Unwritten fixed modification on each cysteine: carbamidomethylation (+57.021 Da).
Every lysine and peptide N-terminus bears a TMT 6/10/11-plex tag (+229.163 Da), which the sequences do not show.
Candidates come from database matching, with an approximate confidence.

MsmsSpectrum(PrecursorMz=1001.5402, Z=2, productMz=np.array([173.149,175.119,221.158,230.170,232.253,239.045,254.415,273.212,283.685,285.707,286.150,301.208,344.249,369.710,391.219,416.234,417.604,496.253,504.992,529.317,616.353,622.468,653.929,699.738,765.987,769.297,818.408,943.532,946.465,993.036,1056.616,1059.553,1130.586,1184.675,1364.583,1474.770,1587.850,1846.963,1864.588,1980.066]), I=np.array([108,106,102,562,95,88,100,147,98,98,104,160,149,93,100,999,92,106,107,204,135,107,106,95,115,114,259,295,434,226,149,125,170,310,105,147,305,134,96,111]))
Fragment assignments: 175.119 y1; 230.170 cleaved tag; 273.212 a1; 286.150 y2-NH3; 301.208 b1; 416.234 b2; 529.317 b3; 616.353 b4; 818.408 b6; 943.532 y9; 946.465 b7; 993.036 parent-NH3^2+; 1056.616 y10; 1059.553 b8; 1130.586 b9; 1184.675 y11
Peptide: ADISSDQIAAIGITNQR [0.99]
Modifications: only the fixed ones
Formula: C81[13C]4H145N24[15N]O30
Calculated mass: 2001.0694 Da
Matched intensity: 61%
Cleavages seen: 9 of 16
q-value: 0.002
Precursor neutral mass: 2001.066 Da

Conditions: Digestion protease: trypsin. Instrument = Orbitrap Fusion Lumos.